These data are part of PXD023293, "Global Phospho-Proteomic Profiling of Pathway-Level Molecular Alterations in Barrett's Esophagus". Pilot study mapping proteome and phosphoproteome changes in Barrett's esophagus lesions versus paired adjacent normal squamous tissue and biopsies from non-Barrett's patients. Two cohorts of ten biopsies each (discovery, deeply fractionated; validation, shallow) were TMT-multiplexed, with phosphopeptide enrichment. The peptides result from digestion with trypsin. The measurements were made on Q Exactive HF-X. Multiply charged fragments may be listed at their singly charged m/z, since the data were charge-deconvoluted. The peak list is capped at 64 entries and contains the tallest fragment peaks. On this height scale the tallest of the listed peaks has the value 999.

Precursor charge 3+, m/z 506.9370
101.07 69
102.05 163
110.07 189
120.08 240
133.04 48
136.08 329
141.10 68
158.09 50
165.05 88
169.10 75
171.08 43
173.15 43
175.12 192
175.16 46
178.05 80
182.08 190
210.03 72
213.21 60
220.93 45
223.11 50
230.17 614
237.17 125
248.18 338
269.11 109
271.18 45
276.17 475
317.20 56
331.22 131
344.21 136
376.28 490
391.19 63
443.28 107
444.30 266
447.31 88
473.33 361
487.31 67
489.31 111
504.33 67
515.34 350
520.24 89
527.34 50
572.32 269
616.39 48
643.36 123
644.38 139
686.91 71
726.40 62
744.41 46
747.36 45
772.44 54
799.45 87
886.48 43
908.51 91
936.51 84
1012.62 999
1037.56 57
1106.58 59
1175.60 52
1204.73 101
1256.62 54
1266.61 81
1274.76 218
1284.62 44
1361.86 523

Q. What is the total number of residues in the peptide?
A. Residue count: 11.

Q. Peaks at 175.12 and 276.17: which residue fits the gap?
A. Observed difference: 101.05. Matching residue: threonine (T). Residue mass: 101.05.

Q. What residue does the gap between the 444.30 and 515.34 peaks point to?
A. Gap 71.04: alanine (A), residue mass 71.04.

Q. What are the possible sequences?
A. (+229.16)-TLAEQNLEDTR - almost certain

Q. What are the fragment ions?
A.
175.12  y1
276.17  y2
391.19  y3
520.24  y4
747.36  y6
331.22  b1
444.30  b2
515.34  b3
644.38  b4
772.44  b5
886.48  b6
158.09  y1-NH3
616.39  a4
101.07  Imm-Q
102.05  Imm-E
230.17  cleaved tag

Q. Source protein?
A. Golgin subfamily A member 1 (GOLGA1, Q92805), residues 325 to 335.

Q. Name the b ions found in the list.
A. b1, b2, b3, b4, b5 and b6.

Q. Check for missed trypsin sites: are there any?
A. None were missed.